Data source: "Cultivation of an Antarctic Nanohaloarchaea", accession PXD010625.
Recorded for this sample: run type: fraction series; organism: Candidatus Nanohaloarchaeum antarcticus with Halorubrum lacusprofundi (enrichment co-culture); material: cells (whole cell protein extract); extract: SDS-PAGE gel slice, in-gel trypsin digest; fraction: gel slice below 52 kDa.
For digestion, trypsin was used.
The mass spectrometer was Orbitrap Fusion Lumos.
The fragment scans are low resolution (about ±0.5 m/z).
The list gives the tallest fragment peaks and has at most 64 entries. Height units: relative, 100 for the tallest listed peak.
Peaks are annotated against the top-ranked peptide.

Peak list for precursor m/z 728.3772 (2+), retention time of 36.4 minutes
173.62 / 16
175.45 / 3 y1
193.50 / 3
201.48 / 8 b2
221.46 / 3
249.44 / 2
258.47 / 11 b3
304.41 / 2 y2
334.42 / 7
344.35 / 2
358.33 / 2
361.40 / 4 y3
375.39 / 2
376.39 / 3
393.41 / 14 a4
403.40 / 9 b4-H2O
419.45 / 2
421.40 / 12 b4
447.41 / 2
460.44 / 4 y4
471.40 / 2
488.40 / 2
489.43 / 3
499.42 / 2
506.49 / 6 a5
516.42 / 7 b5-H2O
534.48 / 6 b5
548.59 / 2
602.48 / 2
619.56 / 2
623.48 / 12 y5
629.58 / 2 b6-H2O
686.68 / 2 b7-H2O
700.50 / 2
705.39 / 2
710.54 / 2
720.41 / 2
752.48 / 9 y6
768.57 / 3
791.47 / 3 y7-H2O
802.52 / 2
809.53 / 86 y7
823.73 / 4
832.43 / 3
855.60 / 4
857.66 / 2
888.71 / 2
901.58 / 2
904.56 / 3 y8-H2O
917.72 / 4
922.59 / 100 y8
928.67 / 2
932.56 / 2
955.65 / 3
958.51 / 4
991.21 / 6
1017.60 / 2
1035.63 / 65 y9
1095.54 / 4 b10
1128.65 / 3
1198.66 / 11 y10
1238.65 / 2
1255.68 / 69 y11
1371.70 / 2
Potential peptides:
#1 SIGYIIGEYVGER: 99%
Mods: none
Chemical formula: C66H102N16O21
Mass error: -0.5 ppm
Share of listed intensity explained: 80%
Bonds covered: 11 of 12
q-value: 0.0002
Residues the ladder does not order: S1-I2